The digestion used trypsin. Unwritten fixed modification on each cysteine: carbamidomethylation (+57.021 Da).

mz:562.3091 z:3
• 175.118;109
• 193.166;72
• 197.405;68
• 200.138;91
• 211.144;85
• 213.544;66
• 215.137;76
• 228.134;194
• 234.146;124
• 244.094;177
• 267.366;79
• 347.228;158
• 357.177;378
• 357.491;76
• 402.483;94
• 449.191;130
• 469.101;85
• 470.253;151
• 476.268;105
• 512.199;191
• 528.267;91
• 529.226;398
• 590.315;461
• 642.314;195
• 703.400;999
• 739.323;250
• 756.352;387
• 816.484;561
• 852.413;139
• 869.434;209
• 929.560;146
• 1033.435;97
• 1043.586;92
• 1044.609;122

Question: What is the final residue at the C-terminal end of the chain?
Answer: The residue is lysine (K).

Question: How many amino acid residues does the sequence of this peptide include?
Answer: A total of 15 residues.

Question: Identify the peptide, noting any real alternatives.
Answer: IGDENINLLINELSK (confident)

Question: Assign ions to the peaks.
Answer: NI-CO internal at 200.138; NI internal at 228.134; y2 at 234.146; EN internal at 244.094; y3 at 347.228; ENI internal at 357.177; y4 at 476.268; b5-NH3 at 512.199; b5 at 529.226; y5 at 590.315; b6 at 642.314; y6 at 703.400; b7-NH3 at 739.323; b7 at 756.352; y7 at 816.484; b8-NH3 at 852.413; b8 at 869.434; y8 at 929.560

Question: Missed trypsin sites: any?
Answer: There are none.